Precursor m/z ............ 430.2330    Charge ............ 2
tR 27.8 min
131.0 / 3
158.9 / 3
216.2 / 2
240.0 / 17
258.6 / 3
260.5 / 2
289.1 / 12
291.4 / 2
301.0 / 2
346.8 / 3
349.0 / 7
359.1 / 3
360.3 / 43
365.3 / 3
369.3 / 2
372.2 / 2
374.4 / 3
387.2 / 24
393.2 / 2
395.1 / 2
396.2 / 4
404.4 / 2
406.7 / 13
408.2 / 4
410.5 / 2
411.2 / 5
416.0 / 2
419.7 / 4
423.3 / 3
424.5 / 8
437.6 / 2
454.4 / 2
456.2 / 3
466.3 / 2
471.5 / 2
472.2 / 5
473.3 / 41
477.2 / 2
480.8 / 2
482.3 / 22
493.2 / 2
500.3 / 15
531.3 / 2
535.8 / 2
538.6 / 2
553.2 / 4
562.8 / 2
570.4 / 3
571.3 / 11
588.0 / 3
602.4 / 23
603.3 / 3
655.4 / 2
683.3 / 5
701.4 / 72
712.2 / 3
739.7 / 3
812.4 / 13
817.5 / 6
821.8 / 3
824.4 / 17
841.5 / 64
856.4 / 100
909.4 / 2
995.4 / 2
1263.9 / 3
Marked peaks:
y2 +NR	289.1
y3 +A	360.3
y4 +L	473.3
y5 +E	602.4
y6 +V	701.4
b4	387.2
b5 +L	500.3
b6 +A	571.3
y4-NH3	456.2
y6-H2O	683.3
b4-H2O	369.3
b5-H2O	482.3
a2	131.0
y5 13C	603.3
First choice: ASVELANR [0.99]
PTMs: none | Formula: C35H62N12O13 | Calculated monoisotopic mass: 858.4559 Da | Explained intensity: 44% | Backbone bonds with an ion: 5 of 7 | Protein's organism: Desulfonema magnum | Precursor neutral mass: 858.451 Da

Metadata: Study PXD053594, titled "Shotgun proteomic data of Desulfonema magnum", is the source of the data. The biological material was derived from Desulfonema magnum str. Montpellier. Sample conditions: material: cells; medium: fumarate; extract: whole-cell lysate, in-solution tryptic digest (shotgun). Protease: trypsin. MS used: Bruker Daltonics amaZon series. MS2 resolution: low (0.5 m/z tolerance).